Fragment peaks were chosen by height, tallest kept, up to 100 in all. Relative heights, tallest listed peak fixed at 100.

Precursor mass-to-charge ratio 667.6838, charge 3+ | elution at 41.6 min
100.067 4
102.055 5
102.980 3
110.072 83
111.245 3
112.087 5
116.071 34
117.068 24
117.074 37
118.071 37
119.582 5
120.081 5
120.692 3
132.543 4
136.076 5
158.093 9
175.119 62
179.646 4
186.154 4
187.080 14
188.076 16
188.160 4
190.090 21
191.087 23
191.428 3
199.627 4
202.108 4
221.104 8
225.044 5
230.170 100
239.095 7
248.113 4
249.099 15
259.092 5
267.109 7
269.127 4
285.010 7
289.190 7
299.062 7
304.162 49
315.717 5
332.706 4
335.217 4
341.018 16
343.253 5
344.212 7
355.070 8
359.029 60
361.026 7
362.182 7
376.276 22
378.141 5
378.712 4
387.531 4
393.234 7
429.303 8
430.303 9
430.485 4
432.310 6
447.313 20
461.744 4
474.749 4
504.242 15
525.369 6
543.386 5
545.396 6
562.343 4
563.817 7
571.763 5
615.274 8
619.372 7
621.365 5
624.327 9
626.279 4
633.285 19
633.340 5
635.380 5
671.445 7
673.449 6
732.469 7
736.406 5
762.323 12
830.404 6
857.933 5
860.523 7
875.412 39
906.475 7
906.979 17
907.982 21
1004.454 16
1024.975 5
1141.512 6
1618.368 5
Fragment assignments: 175.119 -> y1 +R; 304.162 -> y2 +E; 504.242 -> y4 +AE; 633.285 -> y5 +E; 762.323 -> y6 +E; 875.412 -> y7 +L; 1004.454 -> y8 +E; 1141.512 -> y9 +H; 732.469 -> b4; 860.523 -> b5 +Q; 563.817 -> b7(2+) +HE; 158.093 -> y1-NH3; 615.274 -> y5-H2O; 626.279 -> y10-H2O(2+); 102.055 -> immonium E; 110.072 -> immonium H; 112.087 -> immonium R-NH3; 120.081 -> immonium F; 230.170 -> whole tag
Ranked matches:
  FRK[TMT6plex]AQHELEEAEER | 99%
Elemental formula: C83[13C]4H138N25[15N]O28 | Monoisotopic mass: 2000.0278 Da | Precursor error: +0.9 ppm | Matched intensity: 40% | From protein: Myosin-3 (Myh3, P13541) | Organism: Mus musculus | Observed mass: 2000.030 Da | Stretches of unproven order: F1-A4, A11-E12

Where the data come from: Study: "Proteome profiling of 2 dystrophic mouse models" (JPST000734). Organism of origin: Mus musculus. Experimental condition: strain: C57BL/6 background; material: tibialis anterior muscle; health: mixed: healthy and Duchenne muscular dystrophy models; time: 80 weeks of age; multiplexed genotypes: wild type, mdx, mdx52 (3 mice each); fraction: IEF fraction 71. The digestion used trypsin. The instrument in this experiment was Q Exactive; ions were fragmented by HCD.